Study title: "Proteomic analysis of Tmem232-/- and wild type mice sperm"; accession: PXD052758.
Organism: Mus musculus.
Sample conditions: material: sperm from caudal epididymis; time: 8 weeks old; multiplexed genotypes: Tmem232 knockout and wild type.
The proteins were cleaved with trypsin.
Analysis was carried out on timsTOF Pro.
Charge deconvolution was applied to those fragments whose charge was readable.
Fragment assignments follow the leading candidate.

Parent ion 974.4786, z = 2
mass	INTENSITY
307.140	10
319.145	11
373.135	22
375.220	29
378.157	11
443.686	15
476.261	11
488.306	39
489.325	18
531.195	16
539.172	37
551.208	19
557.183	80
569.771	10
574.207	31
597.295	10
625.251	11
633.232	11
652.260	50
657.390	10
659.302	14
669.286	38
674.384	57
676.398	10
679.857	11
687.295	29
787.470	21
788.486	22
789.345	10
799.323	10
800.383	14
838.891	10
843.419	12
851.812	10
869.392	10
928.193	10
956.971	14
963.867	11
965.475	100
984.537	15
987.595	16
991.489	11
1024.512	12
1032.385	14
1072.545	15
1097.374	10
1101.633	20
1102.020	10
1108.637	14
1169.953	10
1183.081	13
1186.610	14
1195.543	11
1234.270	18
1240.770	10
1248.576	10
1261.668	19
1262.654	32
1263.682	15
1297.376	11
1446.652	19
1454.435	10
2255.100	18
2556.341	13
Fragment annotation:
y3 +VEK: 375.220
y4 +L: 488.306
y5 +W: 674.384
y6 +L: 787.470
y8 +SL: 987.595
y9 +N: 1101.633
y10 +C[Carbamidomethyl]: 1261.668
b3 +QDE: 373.135
b5 +NS: 574.207
b6 +I: 687.295
b5-NH3: 557.183
b6-H2O: 669.286
a6: 659.302
p-H2O 2+: 965.475
Top candidate: QDENSIC[Carbamidomethyl]NSLLWLVEK (confidence 99%)
Calculated monoisotopic mass: 1946.9408 Da
Precursor error: +1.0 ppm
Matched intensity: 42%
Cleavages seen: 9 of 15
Species: Mus musculus
Neutral mass: 1946.943 Da
Order not fixed by the main ion series: Q1-E3, N4-S5, S9-L10, V14-K16